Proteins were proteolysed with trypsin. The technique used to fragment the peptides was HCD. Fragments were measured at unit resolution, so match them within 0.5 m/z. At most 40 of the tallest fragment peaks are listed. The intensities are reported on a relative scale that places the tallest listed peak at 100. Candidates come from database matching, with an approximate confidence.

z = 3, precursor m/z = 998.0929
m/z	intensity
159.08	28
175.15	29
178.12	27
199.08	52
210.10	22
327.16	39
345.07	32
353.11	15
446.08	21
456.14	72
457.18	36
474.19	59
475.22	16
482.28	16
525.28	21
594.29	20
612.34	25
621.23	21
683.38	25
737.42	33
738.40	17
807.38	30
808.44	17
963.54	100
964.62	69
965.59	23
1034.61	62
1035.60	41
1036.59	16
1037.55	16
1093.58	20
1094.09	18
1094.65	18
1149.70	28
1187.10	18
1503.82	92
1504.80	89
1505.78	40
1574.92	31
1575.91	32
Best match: C[+57.0215]N[-17.0265]SEFWSATAGSHAPAADDAPEFC[+57.0215]AALR (toss-up, 40%); anything else (toss-up, 60%)
Neutral mass: 2991.257 Da
Assignments:
175.15	y1
737.42	y6
963.54	y8
482.28	y8 2+
1034.61	y9
1149.70	y10
1503.82	y14
1574.92	y15
1093.58	y22 2+
345.07	b3
474.19	b4
621.23	b5
807.38	b6
327.16	b3-H2O
456.14	b4-H2O
159.08	Imm-W
475.22	b4 isotope
738.40	y6 isotope
808.44	b6 isotope
964.62	y8 isotope
1035.60	y9 isotope
1504.80	y14 isotope
1575.91	y15 isotope